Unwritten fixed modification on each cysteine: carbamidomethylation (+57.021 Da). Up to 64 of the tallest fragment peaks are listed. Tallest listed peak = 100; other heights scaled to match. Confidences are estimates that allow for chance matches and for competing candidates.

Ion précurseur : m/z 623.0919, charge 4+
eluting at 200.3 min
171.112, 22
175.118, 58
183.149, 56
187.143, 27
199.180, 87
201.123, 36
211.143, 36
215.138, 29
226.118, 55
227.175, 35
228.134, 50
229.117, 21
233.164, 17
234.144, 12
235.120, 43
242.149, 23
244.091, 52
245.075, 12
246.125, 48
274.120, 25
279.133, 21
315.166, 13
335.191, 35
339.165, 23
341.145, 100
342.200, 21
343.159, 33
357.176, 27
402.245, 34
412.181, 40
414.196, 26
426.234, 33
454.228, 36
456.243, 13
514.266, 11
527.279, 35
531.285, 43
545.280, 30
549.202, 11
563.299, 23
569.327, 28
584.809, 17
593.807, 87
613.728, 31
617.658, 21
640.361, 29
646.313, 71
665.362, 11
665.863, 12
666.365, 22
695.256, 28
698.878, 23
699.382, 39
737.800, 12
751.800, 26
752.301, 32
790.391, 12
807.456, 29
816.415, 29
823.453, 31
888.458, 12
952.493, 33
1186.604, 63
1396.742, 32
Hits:
* LLDAGVAPQDIPLPHEFILDTSK (confidence 0.90)
Modified residues: none
Theoretical neutral mass: 2488.3213 Da
Observed mass: 2488.338 Da
Stretches of unproven order: A4-V6, P8-I11, P12-L13, F17-I18, L19-D20, S22-K23
Ions assigned: 234.14 is y2, 335.19 is y3, 563.30 is y5, 823.45 is y7, 952.49 is y8, 545.28 is y9²⁺, 1186.60 is y10, 593.81 is y10²⁺, 1396.74 is y12, 698.88 is y12²⁺, 227.18 is b2, 342.20 is b3, 569.33 is b6, 640.36 is b7, 199.18 is a2, 228.13 is int. AGV, 244.09 is int. DAG, 341.15 is int. PQD, 343.16 is int. DAGV, 357.18 is int. QDI, 412.18 is int. APQD, 454.23 is int. PQDI, 699.38 is y12²⁺+i

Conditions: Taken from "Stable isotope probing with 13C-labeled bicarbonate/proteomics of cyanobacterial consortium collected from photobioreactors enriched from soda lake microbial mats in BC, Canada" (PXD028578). Experimental condition: organism: cyanobacterial consortium (Candidatus Phormidium alkaliphilum with heterotrophic bacteria); material: cell pellet; treatment: 13C-bicarbonate (2% 13C); setting: stirred photobioreactor, 16:8 h light:dark. The proteins underwent trypsin digestion. Note that the data were acquired on Q Exactive with HCD fragmentation.